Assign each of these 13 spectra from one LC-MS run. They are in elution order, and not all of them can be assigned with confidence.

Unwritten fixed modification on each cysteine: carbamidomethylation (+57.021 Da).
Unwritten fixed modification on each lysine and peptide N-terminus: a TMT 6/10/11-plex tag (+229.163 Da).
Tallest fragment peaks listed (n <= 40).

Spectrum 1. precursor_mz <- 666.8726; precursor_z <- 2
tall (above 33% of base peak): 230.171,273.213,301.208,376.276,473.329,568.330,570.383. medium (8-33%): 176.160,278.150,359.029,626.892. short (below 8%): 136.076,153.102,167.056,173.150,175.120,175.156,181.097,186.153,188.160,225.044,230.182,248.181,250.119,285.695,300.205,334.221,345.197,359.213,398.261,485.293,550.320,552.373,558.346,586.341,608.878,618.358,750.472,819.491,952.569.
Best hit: APST[+79.9663]PPPK
Conf.: firm
Assigned peaks: 230.17 is whole tag, 273.21 is a1+, 301.21 is b1+, 334.22 is y4++, 376.28 is y1+, 398.26 is b2+, 473.33 is y2+, 485.29 is b3+, 552.37 is y3-H2O+, 568.33 is b4-H3PO4+, 570.38 is y3+, 750.47 is y5-H3PO4+

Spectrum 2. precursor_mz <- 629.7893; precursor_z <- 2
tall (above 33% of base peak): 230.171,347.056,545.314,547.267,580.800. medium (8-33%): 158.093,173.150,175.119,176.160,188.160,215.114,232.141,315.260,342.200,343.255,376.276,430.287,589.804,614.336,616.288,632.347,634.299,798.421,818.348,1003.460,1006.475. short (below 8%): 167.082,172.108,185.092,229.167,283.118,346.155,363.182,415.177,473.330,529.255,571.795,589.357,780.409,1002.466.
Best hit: LSDS[+79.9663]PSMGR
Conf.: fair
Other candidates: LSDSPS[+79.9663]MGR (speculative)
These differ only in where the modification sits.
Assigned peaks (best match): 158.09 is y1-NH3+, 167.08 is int(PS-H2O), 175.12 is y1+, 185.09 is int(PS), 215.11 is y2-NH3+, 230.17 is whole tag, 232.14 is y2+, 315.26 is a1+, 343.26 is b1+, 346.16 is y3-NH3+, 363.18 is y3+, 430.29 is b2+, 529.26 is y5-H2O+, 545.31 is b3+, 547.27 is y5+, 580.80 is precursor-H3PO4++, 614.34 is b4-H3PO4+, 616.29 is y6-H3PO4+, 798.42 is b6-H3PO4+, 818.35 is y8-H3PO4+

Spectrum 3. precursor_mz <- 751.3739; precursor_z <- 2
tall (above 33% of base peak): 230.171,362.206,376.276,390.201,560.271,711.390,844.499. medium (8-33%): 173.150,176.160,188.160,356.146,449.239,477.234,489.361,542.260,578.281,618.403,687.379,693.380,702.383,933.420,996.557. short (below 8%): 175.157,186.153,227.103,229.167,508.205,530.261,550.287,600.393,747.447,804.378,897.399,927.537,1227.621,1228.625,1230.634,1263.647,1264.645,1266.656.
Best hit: CST[+79.9663]PEEIK
Conf.: firm
Assigned peaks: 227.10 is int(PE), 230.17 is whole tag, 356.15 is int(PEE), 362.21 is a1+, 376.28 is y1+, 390.20 is b1+, 449.24 is a2+, 477.23 is b2+, 489.36 is y2+, 560.27 is b3-H3PO4+, 600.39 is y3-H2O+, 618.40 is y3+, 702.38 is precursor-H3PO4++, 747.45 is y4+, 844.50 is y5+, 927.54 is y6-H3PO4+

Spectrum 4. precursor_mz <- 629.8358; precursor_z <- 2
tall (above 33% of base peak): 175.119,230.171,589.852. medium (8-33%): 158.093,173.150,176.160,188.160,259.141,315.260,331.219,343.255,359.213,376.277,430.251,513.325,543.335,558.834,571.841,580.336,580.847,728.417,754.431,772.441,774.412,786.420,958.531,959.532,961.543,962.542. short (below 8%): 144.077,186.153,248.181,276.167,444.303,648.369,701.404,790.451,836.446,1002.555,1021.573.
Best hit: LTS[+79.9663]TSAITR
Conf.: good
Assigned peaks: 158.09 is y1-NH3+, 175.12 is y1+, 230.17 is whole tag, 259.14 is y2-NH3+, 276.17 is y2+, 315.26 is a1+, 343.26 is b1+, 444.30 is b2+, 513.33 is b3-H3PO4+, 580.85 is precursor-H3PO4++, 648.37 is y6+, 701.40 is b5-H3PO4+, 772.44 is b6-H3PO4+

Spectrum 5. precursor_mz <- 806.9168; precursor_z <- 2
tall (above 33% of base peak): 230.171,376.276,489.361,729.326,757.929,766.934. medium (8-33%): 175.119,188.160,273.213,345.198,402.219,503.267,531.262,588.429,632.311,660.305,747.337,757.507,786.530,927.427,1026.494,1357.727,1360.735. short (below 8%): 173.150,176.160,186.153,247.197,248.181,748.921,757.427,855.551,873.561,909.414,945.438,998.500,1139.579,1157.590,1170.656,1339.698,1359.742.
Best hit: DGEES[+79.9663]PTVLK
Conf.: good
Assigned peaks: 230.17 is whole tag, 345.20 is b1+, 376.28 is y1+, 402.22 is b2+, 489.36 is y2+, 503.27 is a3+, 531.26 is b3+, 588.43 is y3+, 632.31 is a4+, 660.31 is b4+, 729.33 is b5-H3PO4+, 757.93 is precursor-H3PO4++, 786.53 is y5+, 855.55 is y6-H3PO4+, 927.43 is b7-H3PO4+, 1026.49 is b8-H3PO4+, 1139.58 is b9-H3PO4+, 1170.66 is y9-H3PO4+

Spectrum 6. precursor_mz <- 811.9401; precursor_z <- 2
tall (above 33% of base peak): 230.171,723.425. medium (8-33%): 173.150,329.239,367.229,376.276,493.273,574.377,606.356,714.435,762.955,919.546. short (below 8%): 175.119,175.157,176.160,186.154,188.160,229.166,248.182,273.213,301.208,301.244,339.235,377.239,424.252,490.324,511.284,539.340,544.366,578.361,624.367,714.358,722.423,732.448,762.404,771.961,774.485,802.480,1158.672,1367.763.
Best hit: HGS[+79.9663]LPVPSYK
Conf.: firm
Assigned peaks: 230.17 is whole tag, 339.24 is a1+, 367.23 is b1+, 376.28 is y1+, 424.25 is b2+, 493.27 is b3-H3PO4+, 539.34 is y2+, 606.36 is b4-H3PO4+, 723.43 is y4+, 762.96 is precursor-H3PO4++, 802.48 is b6-H3PO4+, 919.55 is y6+, 1158.67 is y9-H3PO4+

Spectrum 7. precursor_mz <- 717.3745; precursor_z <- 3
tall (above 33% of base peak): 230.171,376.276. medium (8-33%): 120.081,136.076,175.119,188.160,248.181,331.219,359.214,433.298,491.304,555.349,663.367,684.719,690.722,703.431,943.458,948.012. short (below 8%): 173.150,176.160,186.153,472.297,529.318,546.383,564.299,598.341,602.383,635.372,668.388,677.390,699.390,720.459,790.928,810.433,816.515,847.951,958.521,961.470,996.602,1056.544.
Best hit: ELGS[+79.9663]TEDIYITSRK
Conf.: tentative
Other candidates: ELGST[+79.9663]EDIYITSRK (speculative)
These differ only in where the modification sits.
Assigned peaks (best match): 136.08 is Y immonium, 230.17 is whole tag, 331.22 is a1+, 359.21 is b1+, 376.28 is y1+, 472.30 is b2+, 529.32 is b3+, 555.35 is y7++, 598.34 is b4-H3PO4+, 602.38 is y3-NH3+, 677.39 is y9++, 684.72 is precursor-H3PO4+++, 699.39 is b5-H3PO4+, 703.43 is y4-NH3+, 720.46 is y4+, 790.93 is y12-H3PO4++, 816.52 is y5-NH3+, 943.46 is b7-H3PO4+, 996.60 is y6+, 1056.54 is b8-H3PO4+

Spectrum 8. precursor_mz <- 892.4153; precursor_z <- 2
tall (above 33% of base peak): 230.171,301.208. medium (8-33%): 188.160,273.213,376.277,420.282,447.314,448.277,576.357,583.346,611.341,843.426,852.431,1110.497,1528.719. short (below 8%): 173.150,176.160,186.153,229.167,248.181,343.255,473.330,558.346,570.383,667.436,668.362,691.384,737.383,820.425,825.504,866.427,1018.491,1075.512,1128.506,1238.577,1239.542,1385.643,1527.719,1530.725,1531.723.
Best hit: AFYGS[+79.9663]EEDEAK
Conf.: firm
Assigned peaks: 230.17 is whole tag, 273.21 is a1+, 301.21 is b1+, 376.28 is y1+, 420.28 is a2+, 447.31 is y2+, 448.28 is b2+, 558.35 is y3-H2O+, 576.36 is y3+, 583.35 is a3+, 611.34 is b3+, 668.36 is b4+, 691.38 is y4+, 737.38 is b5-H3PO4+, 820.43 is y5+, 843.43 is precursor-H3PO4++, 866.43 is b6-H3PO4+, 1018.49 is y7-H3PO4+, 1075.51 is y8-H3PO4+, 1110.50 is b8-H3PO4+, 1238.58 is y9-H3PO4+, 1239.54 is b9-H3PO4+, 1385.64 is y10-H3PO4+

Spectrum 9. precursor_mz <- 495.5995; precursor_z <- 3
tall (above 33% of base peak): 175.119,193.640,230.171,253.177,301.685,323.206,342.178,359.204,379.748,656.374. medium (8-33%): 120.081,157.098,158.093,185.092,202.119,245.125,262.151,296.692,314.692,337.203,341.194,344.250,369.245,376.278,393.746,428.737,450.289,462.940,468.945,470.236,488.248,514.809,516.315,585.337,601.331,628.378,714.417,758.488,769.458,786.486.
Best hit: RFS[+79.9663]ALLEPSR
Conf.: firm
Assigned peaks: 120.08 is F immonium, 157.10 is int(PS-CO), 158.09 is y1-NH3+, 175.12 is y1+, 185.09 is int(PS), 193.64 is b1++, 230.17 is whole tag, 245.13 is y2-NH3+, 262.15 is y2+, 301.69 is b3-H3PO4++, 337.20 is b4-H3PO4++, 341.19 is y3-H2O+, 342.18 is y3-NH3+, 359.20 is y3+, 393.75 is b5-H3PO4++, 450.29 is b6-H3PO4++, 462.94 is precursor-H3PO4+++, 470.24 is y4-H2O+, 488.25 is y4+, 514.81 is b7-H3PO4++, 516.32 is b2-NH3+, 601.33 is y5+, 714.42 is y6+, 786.49 is b5-H3PO4+

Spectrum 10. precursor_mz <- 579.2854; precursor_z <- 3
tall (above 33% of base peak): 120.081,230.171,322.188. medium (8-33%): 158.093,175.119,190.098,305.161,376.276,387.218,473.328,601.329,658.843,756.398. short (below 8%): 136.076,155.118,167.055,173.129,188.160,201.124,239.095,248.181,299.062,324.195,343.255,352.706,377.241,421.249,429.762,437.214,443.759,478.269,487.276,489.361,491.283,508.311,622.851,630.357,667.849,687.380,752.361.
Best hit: FNRGS[+79.9663]LSLDDFR
Conf.: firm
Assigned peaks: 120.08 is F immonium, 158.09 is y1-NH3+, 173.13 is int(LS-CO), 175.12 is y1+, 201.12 is int(LS), 230.17 is whole tag, 305.16 is y2-NH3+, 322.19 is y2+, 324.20 is b3++, 352.71 is b4++, 377.24 is b1+, 387.22 is b5-H3PO4++, 437.21 is y3+, 443.76 is b6-H3PO4++, 487.28 is b7-H3PO4++, 491.28 is b2+, 601.33 is b9-H3PO4++, 630.36 is b3-NH3+, 658.84 is b10-H3PO4++, 687.38 is b4-NH3+, 752.36 is y6+

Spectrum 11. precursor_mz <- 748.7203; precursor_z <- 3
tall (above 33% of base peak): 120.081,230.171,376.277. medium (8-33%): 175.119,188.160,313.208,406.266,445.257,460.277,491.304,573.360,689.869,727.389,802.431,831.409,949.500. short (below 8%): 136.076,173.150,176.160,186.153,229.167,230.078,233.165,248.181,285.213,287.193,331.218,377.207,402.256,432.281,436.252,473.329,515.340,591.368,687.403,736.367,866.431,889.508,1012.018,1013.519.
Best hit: M[+15.9949]FLNDFLNDQNRDK
Conf.: good
Assigned peaks: 120.08 is F immonium, 230.17 is whole tag, 376.28 is y1+, 377.21 is b1+, 436.25 is y5-H2O++, 445.26 is y5++, 460.28 is b2-CH4SO+, 491.30 is y2+, 573.36 is b3-CH4SO+, 687.40 is b4-CH4SO+, 689.87 is y9++, 727.39 is precursor-CH4SO+++, 802.43 is b5-CH4SO+, 866.43 is b5+, 889.51 is y5+, 949.50 is b6-CH4SO+

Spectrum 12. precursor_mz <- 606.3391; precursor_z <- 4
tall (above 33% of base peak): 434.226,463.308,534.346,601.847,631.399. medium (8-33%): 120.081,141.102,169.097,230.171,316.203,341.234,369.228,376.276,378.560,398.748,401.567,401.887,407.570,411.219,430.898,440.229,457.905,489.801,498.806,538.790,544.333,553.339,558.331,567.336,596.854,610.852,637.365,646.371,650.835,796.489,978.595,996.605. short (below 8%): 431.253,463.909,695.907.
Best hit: RILS[+79.9663]DVTHSAVFGVPASK
Conf.: firm
Assigned peaks: 120.08 is F immonium, 141.10 is int(PA-CO), 169.10 is int(PA), 230.17 is whole tag, 316.20 is y4++, 341.23 is b4-H3PO4++, 376.28 is y1+, 398.75 is b5-H3PO4++, 411.22 is b8+++, 440.23 is b9+++, 463.31 is y2+, 463.91 is b10+++, 498.81 is b7-H3PO4++, 534.35 is y3+, 538.79 is b7-H2O++, 567.34 is b8-H3PO4++, 610.85 is b9-H3PO4++, 631.40 is y4+, 646.37 is b10-H3PO4++, 650.84 is b9-H2O++, 695.91 is b11-H3PO4++, 796.49 is b5-H3PO4+, 996.61 is b7-H3PO4+

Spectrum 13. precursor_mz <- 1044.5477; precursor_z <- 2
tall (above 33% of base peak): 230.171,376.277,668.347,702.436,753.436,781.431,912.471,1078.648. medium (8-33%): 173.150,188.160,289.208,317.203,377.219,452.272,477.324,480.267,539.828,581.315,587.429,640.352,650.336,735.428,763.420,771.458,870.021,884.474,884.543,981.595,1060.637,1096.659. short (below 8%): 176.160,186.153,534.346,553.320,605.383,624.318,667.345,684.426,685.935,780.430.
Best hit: SYTSLMPPLS[+79.9663]PQTK
Conf.: firm
Assigned peaks: 230.17 is whole tag, 289.21 is a1+, 317.20 is b1+, 376.28 is y1+, 452.27 is a2+, 477.32 is y2+, 480.27 is b2+, 539.83 is y8-H3PO4++, 553.32 is a3+, 581.32 is b3+, 605.38 is y3+, 640.35 is a4+, 650.34 is b4-H2O+, 668.35 is b4+, 684.43 is y4-H2O+, 702.44 is y4+, 753.44 is a5+, 763.42 is b5-H2O+, 771.46 is y5-H3PO4+, 781.43 is b5+, 884.47 is a6+, 884.54 is y6-H3PO4+, 912.47 is b6+, 981.60 is y7-H3PO4+, 1078.65 is y8-H3PO4+

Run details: The biological material was derived from Mus musculus. Sample conditions: material: cultured cortical neurons; time: 14-15 days in vitro; medium: Basal Medium Eagle with B-27, FBS, glucose, L-glutamine; extract: phosphopeptide enrichment; mixed conditions: control vector (channels 126-128C) and Slk knockdown shRNA (channels 129N-131). Proteins were proteolysed with trypsin. Instrument: Q Exactive, HCD.